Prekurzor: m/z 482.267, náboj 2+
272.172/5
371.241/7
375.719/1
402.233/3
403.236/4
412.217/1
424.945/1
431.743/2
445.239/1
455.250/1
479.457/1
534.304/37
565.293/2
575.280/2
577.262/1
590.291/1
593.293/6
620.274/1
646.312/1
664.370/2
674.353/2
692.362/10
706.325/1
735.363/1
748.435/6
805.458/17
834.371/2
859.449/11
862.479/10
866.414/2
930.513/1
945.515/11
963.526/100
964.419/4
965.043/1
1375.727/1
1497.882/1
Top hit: TGGK(+86.04)YVPR (prob. 90%)
Modified residues: hydroxyisobutyrylation on K4
Calculated mass: 962.5185 Da
Explained intensity: 80%
Bonds covered: 6 of 7
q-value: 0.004
Observed mass: 962.519 Da
Specificity: one end was not made by the enzyme
Assigned peaks:
272.172/5 [y2]
371.241/7 [y3]
375.719/1 [?]
402.233/3 [?]
403.236/4 [y6 2+]
412.217/1 [b4-H2O]
424.945/1 [?]
431.743/2 [y7 2+]
445.239/1 [?]
455.250/1 [?]
479.457/1 [?]
534.304/37 [y4]
565.293/2 [?]
575.280/2 [b5-H2O]
577.262/1 [?]
590.291/1 [?]
593.293/6 [b5]
620.274/1 [?]
646.312/1 [?]
664.370/2 [a6]
674.353/2 [b6-H2O]
692.362/10 [b6]
706.325/1 [?]
735.363/1 [?]
748.435/6 [y5]
805.458/17 [y6]
834.371/2 [?]
859.449/11 [?]
862.479/10 [y7]
866.414/2 [?]
930.513/1 [?]
945.515/11 [?]
963.526/100 [prec]
964.419/4 [?]
965.043/1 [?]
1375.727/1 [?]
1497.882/1 [?]

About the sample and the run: Organism: Mus musculus. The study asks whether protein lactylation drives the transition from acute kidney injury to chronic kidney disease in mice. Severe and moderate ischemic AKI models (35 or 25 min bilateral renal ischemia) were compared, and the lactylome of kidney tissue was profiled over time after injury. Kidney tissue ground in liquid nitrogen and lysed in 8 M urea with deacetylase inhibitors (NAM, TSA). Proteins reduced with DTT, alkylated with iodoacetamide and digested with trypsin. Lactyl-lysine peptides enriched, analysed by LC-MS/MS on a timsTOF Pro. The digesting enzyme was trypsin. Analysis was carried out on timsTOF Pro. Fragment peaks have been charge-reduced to 1+ wherever their charge could be determined.